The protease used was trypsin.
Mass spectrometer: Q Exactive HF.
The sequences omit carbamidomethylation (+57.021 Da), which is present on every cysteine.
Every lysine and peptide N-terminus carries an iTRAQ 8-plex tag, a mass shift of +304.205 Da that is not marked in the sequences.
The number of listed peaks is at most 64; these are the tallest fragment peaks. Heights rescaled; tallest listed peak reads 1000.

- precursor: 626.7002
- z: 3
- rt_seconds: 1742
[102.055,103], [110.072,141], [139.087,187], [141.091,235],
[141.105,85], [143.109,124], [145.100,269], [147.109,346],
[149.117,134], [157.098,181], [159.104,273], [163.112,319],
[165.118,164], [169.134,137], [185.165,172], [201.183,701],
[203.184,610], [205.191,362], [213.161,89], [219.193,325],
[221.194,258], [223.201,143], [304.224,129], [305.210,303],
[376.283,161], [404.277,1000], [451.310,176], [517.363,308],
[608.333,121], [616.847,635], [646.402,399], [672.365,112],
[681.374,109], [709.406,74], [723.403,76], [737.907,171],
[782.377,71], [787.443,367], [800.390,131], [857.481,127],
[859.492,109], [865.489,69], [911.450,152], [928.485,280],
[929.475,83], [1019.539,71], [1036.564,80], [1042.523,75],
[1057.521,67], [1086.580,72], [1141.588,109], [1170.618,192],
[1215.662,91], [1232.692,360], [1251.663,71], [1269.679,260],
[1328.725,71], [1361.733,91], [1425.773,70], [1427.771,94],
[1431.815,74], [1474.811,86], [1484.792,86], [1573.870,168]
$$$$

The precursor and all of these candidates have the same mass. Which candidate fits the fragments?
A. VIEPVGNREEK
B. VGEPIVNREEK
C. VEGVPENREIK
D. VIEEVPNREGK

Answer: A
How many b and y ions match? 14 for A, 7 for B, 5 for C and 11 for D.

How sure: 0.99
Marked peaks: 102.06 is imm. E; 305.21 is cleaved tag; 376.28 is a1; 404.28 is b1; 451.31 is y1; 517.36 is b2; 608.33 is y8-NH3++; 616.85 is y8++; 646.40 is b3; 672.37 is y9-H2O++; 681.37 is y9++; 709.41 is y3; 737.91 is y10++; 865.49 is y4; 1019.54 is y6-NH3; 1036.56 is y6; 1215.66 is y8-NH3; 1232.69 is y8; 1361.73 is y9; 1427.77 is b10; 1474.81 is y10